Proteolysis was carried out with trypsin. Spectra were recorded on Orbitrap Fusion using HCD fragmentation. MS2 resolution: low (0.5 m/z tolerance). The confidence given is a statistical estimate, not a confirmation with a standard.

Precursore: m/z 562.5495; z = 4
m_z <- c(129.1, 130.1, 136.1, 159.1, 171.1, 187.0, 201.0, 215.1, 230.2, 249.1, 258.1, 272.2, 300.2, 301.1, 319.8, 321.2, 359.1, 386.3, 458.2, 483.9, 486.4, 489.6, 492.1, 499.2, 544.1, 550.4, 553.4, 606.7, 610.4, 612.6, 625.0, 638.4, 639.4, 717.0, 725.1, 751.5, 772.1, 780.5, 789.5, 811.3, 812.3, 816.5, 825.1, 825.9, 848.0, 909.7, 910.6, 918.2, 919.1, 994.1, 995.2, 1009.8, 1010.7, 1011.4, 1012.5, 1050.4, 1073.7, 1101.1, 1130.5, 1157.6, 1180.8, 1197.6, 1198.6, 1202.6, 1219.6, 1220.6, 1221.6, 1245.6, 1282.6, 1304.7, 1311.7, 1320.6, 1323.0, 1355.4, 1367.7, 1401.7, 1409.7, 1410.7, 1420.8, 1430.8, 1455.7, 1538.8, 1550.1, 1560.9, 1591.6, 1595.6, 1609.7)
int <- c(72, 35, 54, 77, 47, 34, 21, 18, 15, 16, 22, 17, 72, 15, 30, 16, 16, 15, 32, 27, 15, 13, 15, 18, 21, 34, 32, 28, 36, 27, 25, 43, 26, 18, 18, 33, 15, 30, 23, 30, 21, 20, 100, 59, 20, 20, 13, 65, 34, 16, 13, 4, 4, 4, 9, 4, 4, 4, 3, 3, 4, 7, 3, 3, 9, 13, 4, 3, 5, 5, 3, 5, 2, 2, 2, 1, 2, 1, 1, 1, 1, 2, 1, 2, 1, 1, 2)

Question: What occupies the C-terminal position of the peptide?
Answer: Residue: lysine (K).

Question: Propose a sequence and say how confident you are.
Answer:
1. LGELWAEQTPKDKLPHEQK, 99%

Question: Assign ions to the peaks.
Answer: 825.1 (y14^2), 159.1 (Imm-W), 129.1 (y1-H2O), 300.2 (b3), 918.2 (y15^2), 171.1 (b2), 638.4 (y5), 610.4 (y10^2), 550.4 (y14^3), 751.5 (y6), 780.5 (y13-H2O^2), 319.8 (y5^2), 612.6 (y15^3), 483.9 (y12^3), 789.5 (y13^2), 258.1 (y2-NH3), 725.1 (y12^2), 272.2 (a3), 386.3 (y3-H2O), 1219.6 (y10), 1320.6 (y11), 1011.4 (b9-NH3), 1560.9 (y13-NH3)

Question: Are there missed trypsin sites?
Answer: 2 skipped, after K11 and K13.

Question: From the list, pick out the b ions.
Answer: b2 and b3.

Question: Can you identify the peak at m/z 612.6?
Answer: That's y15^3 at m/z 612.6, in other words the last 15 residues (WAEQTPKDKLPHEQK), charge 3+.